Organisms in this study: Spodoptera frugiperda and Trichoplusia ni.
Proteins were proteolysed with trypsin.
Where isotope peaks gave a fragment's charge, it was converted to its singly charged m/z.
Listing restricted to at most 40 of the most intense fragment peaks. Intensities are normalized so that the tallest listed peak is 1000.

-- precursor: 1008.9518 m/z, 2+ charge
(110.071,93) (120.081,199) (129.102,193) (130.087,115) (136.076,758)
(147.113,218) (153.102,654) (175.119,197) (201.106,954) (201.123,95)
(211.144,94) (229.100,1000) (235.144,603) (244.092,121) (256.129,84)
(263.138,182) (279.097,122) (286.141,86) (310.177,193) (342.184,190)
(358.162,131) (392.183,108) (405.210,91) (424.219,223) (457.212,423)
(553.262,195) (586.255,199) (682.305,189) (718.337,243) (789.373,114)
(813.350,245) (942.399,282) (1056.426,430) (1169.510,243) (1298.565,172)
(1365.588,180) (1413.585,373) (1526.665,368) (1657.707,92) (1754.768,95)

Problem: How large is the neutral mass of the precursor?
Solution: (m/z − 1.00728) × 2 = 2015.889 Da.

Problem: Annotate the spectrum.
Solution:
- 147.113: y1
- 310.177: y2
- 424.219: y3
- 553.262: y4
- 682.305: y5
- 813.350: y6
- 942.399: y7
- 1056.426: y8
- 1169.510: y9
- 1298.565: y10
- 1413.585: y11
- 1526.665: y12
- 1657.707: y13
- 1754.768: y14
- 263.138: b2
- 129.102: y1-H2O
- 130.087: y1-NH3
- 342.184: b3-H2O
- 235.144: a2
- 201.106: internal PM-CO
- 229.100: internal PM
- 244.092: internal NE
- 358.162: internal LDE
- 457.212: internal PMLD
- 586.255: internal PMLDE
- 136.076: imm(Y)

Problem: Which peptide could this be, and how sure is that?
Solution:
- YVPMLDELNEMEENYK (99%)

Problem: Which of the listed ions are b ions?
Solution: b2.

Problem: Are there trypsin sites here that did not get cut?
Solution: Missed cleavages: none.